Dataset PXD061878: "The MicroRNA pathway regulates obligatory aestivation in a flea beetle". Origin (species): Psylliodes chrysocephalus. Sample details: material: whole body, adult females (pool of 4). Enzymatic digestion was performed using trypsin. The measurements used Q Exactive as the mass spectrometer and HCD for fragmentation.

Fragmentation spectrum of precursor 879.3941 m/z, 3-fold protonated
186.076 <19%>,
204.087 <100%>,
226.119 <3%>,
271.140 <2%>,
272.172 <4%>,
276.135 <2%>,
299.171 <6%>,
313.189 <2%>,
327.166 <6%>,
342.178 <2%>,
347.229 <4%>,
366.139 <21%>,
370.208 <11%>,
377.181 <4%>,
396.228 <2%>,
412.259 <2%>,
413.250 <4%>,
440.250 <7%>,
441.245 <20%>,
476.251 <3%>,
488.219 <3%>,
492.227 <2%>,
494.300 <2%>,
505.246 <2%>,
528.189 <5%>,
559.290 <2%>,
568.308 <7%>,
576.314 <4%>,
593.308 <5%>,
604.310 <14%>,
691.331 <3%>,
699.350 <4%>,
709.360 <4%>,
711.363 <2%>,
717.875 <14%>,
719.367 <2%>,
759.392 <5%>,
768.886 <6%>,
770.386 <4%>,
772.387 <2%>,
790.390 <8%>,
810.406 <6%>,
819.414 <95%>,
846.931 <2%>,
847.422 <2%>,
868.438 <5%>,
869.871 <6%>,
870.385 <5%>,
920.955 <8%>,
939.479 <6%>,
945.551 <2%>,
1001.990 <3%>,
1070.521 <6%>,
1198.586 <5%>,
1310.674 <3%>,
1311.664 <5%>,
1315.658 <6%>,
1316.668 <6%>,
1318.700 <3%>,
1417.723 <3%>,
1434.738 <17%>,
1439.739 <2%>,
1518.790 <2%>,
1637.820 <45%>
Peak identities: 347.229 = y3 | 494.300 = y4 | 327.166 = b3 | 440.250 = b4 | 568.308 = b5 | 699.350 = b6 | 770.386 = b7 | 719.367 = y7-17 | 1316.668 = y12-17 | 299.171 = a3 | 412.259 = a4 | 186.076 = ox HexNAc-H2O | 204.087 = ox HexNAc | 366.139 = ox HexHexNAc | 528.189 = ox Hex2HexNAc | 717.875 = Y0^2 | 819.414 = Y1^2 | 920.955 = Y2^2 | 1434.738 = Y0 | 1637.820 = Y1 | 226.119 = internal-PQ | 370.208 = internal-QLQ
Peptide call: TPQLQMAGNFSIK, glycosylated (about 1200 Da of glycan, composition uncertain), taking the precursor as the M+1 isotope peak
P(correct): 0.90
Precursor neutral mass: 2635.160 Da